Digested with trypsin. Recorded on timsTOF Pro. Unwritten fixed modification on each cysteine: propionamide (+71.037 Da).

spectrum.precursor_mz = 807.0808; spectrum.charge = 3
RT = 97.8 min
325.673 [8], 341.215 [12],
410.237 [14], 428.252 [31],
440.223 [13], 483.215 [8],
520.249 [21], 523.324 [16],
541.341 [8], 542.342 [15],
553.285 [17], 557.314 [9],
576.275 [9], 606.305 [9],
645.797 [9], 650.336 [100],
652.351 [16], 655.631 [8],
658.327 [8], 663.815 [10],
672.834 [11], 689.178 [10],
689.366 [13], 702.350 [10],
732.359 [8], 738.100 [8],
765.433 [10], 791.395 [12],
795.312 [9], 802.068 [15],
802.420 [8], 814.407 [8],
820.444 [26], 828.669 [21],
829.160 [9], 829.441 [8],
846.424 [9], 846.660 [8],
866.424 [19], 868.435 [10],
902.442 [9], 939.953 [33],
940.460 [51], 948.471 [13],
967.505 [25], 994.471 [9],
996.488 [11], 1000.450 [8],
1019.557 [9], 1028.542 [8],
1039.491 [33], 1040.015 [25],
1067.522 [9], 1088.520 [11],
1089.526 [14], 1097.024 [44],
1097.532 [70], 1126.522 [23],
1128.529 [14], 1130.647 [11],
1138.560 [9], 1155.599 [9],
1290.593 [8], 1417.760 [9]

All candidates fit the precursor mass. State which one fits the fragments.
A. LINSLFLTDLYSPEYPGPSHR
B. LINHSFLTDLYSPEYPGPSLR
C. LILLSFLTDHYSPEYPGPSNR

Selected: A, LINSLFLTDLYSPEYPGPSHR. For the b and y ions, the match counts are 15 for A, 3 for B and 1 for C.

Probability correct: 0.99
Explained peaks: 325.67 -> y6²⁺, 341.22 -> b3, 410.24 -> b4-H2O, 428.25 -> b4, 520.25 -> y9²⁺, 523.32 -> b5-H2O, 541.34 -> b5, 553.29 -> y5, 650.34 -> y6, 866.42 -> y15²⁺, 939.95 -> y16²⁺, 940.46 -> y16²⁺ 13C, 996.49 -> y17²⁺, 1039.49 -> y9, 1040.02 -> y18²⁺, 1088.52 -> y19-NH3²⁺, 1097.02 -> y19²⁺, 1097.53 -> y19²⁺ 13C, 1126.52 -> y10, 1130.65 -> b10